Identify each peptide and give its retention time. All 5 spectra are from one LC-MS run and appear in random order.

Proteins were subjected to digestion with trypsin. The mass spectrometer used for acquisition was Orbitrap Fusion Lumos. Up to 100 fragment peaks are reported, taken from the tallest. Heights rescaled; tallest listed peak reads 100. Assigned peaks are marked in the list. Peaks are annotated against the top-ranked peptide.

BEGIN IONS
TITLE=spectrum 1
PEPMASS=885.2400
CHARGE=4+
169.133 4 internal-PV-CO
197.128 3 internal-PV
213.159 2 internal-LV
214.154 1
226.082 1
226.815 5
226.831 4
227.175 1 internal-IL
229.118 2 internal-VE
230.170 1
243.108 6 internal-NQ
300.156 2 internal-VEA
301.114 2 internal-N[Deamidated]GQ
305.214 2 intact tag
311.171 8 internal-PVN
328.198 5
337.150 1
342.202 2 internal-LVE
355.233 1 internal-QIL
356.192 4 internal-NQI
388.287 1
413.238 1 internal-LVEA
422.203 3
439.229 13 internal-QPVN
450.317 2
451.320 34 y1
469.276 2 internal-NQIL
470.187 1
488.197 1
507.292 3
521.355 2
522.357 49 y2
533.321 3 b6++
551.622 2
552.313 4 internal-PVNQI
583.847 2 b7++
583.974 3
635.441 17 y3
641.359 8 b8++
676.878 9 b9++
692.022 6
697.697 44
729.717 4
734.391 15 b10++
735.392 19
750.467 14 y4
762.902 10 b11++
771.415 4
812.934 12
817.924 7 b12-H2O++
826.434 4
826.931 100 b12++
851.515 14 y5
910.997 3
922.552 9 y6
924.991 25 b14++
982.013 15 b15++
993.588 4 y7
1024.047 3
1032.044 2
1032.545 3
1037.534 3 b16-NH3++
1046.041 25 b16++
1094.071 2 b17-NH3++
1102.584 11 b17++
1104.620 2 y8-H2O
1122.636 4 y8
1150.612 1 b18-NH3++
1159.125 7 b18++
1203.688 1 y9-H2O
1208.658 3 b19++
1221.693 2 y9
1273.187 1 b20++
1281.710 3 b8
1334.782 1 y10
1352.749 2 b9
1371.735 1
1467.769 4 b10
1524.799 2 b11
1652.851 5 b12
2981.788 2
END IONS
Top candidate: [TMTpro]-RLVTYQTDAN[Deamidated]GQPVNQILVEAATDIAK[TMTpro] (confidence 99%)
Elution time: 86.7 minutes

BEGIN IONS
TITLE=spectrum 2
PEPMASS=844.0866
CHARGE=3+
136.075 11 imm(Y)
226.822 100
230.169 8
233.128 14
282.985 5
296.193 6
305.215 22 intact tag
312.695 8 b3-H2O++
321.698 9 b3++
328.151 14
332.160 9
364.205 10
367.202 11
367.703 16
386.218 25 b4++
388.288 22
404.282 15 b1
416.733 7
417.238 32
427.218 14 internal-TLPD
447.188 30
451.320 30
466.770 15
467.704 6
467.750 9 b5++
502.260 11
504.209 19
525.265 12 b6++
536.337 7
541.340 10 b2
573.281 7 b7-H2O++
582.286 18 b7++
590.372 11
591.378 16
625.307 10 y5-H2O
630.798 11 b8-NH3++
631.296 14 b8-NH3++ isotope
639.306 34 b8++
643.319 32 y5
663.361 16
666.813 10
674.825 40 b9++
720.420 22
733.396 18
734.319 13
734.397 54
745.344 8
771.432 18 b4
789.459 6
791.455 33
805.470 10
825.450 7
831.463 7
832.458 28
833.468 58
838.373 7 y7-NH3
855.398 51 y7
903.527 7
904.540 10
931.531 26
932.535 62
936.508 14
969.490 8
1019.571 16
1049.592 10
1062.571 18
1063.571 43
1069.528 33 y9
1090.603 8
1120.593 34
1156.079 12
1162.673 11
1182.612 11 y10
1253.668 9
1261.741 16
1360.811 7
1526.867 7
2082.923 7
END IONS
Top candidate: [TMTpro]-VHTEYN[Deamidated]NNALTLPDYFTGR (confidence 90%); or [TMTpro]-VHTEYNN[Deamidated]NALTLPDYFTGR (confidence 10%)
The peaks do not settle the modification site.
Elution time: 76.2 minutes

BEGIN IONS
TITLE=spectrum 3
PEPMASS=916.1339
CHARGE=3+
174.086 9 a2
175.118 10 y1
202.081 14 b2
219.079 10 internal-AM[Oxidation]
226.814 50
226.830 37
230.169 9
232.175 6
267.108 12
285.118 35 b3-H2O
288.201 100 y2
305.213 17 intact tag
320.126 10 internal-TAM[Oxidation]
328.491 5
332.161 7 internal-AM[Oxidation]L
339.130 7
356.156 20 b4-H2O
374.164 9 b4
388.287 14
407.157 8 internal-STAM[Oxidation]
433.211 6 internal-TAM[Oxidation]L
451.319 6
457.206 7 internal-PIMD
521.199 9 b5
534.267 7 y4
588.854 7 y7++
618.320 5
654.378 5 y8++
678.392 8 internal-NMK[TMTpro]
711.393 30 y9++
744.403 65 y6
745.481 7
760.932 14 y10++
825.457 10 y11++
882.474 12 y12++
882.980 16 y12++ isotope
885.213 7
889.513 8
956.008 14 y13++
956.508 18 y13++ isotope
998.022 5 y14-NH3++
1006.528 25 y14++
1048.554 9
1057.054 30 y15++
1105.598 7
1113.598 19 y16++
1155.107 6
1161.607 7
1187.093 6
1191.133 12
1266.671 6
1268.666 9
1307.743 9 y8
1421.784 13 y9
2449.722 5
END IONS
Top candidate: NSTAM[Oxidation]LTTFNEVNMK[TMTpro]PIMDLR (confidence 99%)
Elution time: 80.7 minutes

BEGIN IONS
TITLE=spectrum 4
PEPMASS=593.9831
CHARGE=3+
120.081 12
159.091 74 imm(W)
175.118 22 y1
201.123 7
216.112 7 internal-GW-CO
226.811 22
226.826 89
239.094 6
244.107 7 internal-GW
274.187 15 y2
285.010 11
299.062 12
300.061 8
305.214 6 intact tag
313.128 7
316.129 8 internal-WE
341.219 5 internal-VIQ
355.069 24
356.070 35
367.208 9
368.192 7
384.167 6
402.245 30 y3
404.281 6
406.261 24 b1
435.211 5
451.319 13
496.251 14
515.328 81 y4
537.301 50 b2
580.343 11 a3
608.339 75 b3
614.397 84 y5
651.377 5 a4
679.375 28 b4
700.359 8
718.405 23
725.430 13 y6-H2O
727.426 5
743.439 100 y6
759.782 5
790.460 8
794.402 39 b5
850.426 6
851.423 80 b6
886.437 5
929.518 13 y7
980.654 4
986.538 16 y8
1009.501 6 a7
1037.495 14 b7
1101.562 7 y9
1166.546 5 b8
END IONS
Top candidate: [TMTpro]-TMAAN[Deamidated]GWEVIQVR (confidence 99%)
Elution time: 76.7 minutes

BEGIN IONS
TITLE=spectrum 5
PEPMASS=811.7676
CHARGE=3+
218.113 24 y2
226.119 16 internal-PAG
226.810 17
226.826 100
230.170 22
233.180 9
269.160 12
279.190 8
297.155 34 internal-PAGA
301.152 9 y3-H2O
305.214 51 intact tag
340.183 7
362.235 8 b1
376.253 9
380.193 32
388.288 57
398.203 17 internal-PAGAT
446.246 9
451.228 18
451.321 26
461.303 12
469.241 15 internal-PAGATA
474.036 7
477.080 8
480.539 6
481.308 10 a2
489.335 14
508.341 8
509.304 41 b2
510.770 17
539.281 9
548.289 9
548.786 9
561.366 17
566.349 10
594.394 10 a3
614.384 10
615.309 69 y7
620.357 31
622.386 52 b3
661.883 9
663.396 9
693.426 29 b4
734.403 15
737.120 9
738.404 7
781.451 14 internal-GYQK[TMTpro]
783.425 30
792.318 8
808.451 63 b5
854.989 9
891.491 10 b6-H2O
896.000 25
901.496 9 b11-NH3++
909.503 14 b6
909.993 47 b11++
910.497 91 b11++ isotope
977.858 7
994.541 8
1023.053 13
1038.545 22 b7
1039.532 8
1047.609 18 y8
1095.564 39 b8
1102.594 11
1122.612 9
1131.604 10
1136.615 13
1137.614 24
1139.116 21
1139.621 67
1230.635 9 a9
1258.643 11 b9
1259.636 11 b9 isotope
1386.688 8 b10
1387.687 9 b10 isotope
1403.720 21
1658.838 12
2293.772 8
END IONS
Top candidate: [TMTpro]-GFIADTEGYQK[TMTpro]PAGATAQ (confidence 99%)
Elution time: 63.0 minutes